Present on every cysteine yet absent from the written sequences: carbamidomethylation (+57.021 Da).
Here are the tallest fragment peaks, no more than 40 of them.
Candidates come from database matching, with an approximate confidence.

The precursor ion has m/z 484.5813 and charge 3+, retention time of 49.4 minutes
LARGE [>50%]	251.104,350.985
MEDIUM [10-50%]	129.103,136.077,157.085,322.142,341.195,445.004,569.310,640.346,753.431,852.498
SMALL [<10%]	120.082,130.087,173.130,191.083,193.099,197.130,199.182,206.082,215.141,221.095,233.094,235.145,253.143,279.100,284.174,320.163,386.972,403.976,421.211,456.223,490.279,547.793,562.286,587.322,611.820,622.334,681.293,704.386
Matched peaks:
284.174 y2
341.195 y3
456.223 y4
569.310 y5
640.346 y6
753.431 y7
852.498 y8
587.322 y11^2+
279.100 b2
129.103 y1-18
130.087 y1-17
681.293 b6-18
251.104 a2
193.099 int GY-28
221.095 int GY
320.163 int GYV
322.142 int YTG
421.211 int TGYV
136.077 immonium Y
Peptide candidates:
#1 DYTGYVLALN[Deamidated]GHK (prob. 0.99)
PTMs: deamidation on N10
Chemical formula: C66H98N16O21
Calculated monoisotopic mass: 1450.7092 Da
Mass error: +8.8 ppm
Bonds covered: 8 of 12
Taxon: Homo sapiens
Observed mass: 1450.722 Da

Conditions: The sample originates from Homo sapiens. The enzyme used for digestion was trypsin. Fragmentation was carried out by HCD.